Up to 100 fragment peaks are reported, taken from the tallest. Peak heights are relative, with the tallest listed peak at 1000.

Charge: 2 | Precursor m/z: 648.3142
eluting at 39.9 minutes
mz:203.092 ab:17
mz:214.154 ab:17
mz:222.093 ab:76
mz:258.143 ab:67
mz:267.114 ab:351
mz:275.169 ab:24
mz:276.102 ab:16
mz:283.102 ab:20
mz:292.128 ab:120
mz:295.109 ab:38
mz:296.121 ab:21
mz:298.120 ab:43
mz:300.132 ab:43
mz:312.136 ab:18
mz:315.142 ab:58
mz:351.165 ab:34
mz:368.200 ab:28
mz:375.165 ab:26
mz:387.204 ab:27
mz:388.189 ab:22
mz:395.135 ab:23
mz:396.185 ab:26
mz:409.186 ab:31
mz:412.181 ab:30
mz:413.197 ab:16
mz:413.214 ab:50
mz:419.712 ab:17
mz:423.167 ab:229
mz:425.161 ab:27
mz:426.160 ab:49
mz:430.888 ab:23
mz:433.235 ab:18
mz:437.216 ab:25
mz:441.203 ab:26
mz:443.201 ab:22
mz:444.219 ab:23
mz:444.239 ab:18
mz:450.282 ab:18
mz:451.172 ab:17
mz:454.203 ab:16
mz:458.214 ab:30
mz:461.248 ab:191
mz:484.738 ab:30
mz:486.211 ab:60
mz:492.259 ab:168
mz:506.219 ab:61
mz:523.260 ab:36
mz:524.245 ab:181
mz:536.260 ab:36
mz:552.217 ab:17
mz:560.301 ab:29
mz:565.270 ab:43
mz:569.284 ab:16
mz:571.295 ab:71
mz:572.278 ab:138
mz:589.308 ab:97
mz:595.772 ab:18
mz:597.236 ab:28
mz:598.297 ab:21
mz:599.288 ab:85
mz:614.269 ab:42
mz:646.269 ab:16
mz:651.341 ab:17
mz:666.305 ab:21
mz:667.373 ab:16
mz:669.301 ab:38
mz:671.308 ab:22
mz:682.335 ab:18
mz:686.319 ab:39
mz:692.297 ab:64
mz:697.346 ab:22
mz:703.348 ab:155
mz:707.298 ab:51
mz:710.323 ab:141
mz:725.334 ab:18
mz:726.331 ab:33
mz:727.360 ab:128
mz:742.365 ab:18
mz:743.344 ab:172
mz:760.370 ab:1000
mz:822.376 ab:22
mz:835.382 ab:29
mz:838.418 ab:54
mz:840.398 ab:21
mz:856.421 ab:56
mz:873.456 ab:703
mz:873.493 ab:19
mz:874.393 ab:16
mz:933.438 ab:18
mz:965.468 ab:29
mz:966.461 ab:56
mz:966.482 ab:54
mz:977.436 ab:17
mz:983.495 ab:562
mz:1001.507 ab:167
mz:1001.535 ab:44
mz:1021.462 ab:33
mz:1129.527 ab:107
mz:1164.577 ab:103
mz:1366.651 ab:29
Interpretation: MYQIGNQWQK (confident, 99%)
Formula: C58H86N16O16S
Theoretical neutral mass: 1294.6128 Da
Precursor error: +0.8 ppm
Intensity explained: 55%
Measured neutral mass: 1294.614 Da
Stretches of unproven order: Q9-K10
Assigned peaks:
760.370 → y6
873.456 → y7
267.114 → a2
423.167 → b3
461.248 → y3
743.344 → y6-NH3
1001.507 → y8
703.348 → y5
572.278 → y4-NH3
292.128 → internal YQ
1164.577 → y9
589.308 → y4
571.295 → y4-H2O
258.143 → y2-NH3
486.211 → internal GNQW
315.142 → internal QW
856.421 → y7-NH3
413.214 → internal QIGN
686.319 → y5-NH3
295.109 → b2
536.260 → b4
1021.462 → b8
835.382 → b7
275.169 → y2
444.219 → y3-NH3
443.201 → internal QWQ

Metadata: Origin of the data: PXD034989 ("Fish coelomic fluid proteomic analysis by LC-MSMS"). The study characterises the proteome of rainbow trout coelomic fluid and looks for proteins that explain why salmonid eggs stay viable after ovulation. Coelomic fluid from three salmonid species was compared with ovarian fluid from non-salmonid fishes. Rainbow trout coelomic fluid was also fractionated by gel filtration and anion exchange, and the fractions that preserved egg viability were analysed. Protease: trypsin. The data come from timsTOF Pro.